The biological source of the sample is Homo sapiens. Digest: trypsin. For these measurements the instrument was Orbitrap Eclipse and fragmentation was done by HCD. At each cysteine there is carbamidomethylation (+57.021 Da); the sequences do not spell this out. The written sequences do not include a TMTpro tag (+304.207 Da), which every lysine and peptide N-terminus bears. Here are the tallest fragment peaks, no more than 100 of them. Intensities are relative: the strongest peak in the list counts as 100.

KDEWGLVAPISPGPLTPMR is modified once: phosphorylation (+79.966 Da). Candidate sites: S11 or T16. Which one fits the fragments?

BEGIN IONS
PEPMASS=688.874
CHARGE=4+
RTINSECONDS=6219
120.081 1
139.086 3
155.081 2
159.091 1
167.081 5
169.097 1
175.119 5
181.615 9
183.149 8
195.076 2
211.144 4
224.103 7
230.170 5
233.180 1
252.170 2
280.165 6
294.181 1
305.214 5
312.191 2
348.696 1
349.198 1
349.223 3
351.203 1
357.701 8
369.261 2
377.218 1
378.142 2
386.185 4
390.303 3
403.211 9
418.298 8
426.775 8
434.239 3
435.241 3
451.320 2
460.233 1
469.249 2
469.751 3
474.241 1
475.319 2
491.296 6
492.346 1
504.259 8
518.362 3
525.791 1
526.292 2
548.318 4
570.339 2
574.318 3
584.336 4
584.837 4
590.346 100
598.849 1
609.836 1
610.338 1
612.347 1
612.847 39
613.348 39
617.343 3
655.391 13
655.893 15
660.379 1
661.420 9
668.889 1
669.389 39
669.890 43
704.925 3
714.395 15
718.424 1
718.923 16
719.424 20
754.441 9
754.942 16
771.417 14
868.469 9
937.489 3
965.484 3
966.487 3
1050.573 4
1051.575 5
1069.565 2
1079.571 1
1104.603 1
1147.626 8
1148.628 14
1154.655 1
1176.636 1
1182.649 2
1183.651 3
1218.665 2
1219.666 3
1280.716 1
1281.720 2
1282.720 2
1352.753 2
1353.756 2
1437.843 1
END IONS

The site of modification is S11; the peptide is KDEWGLVAPIS[Phospho]PGPLTPMR. With the modification on S11 there is a fit to y6 at 714.395, y7 at 771.417 and y8 at 868.469; with it on T16 there is not.

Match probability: 99%
Interpreted peaks: 175.119 is y1 +R | 403.211 is y3 +PM | 504.259 is y4 +T | 617.343 is y5 +L | 714.395 is y6 +P | 357.701 is y6²⁺ | 771.417 is y7 +G | 868.469 is y8 +P | 369.261 is b1²⁺ +K | 426.775 is b2²⁺ +D | 491.296 is b3²⁺ +E | 584.336 is b4²⁺ +W | 612.847 is b5²⁺ +G | 669.389 is b6²⁺ +L | 718.923 is b7²⁺ +V | 754.441 is b8²⁺ +A | 386.185 is y3-NH3 | 348.696 is y6-H2O²⁺ | 937.489 is y9-H3PO4 | 469.249 is y9-H3PO4²⁺ | 1050.573 is y10-H3PO4 | 525.791 is y10-H3PO4²⁺ | 1147.626 is y11-H3PO4 | 574.318 is y11-H3PO4²⁺ | 1218.665 is y12-H3PO4 | 609.836 is y12-H3PO4²⁺ | 660.379 is b6-H2O²⁺ | 294.181 is int(PLT-H2O) | 312.191 is int(PLT) | 378.142 is int(PIS[Phospho]) | 159.091 is Imm-W | 305.214 is cleaved tag | 526.292 is y10-H3PO4²⁺ isotope | 584.837 is b4²⁺ isotope | 610.338 is y12-H3PO4²⁺ isotope | 613.348 is b5²⁺ isotope | 669.890 is b6²⁺ isotope | 719.424 is b7²⁺ isotope | 754.942 is b8²⁺ isotope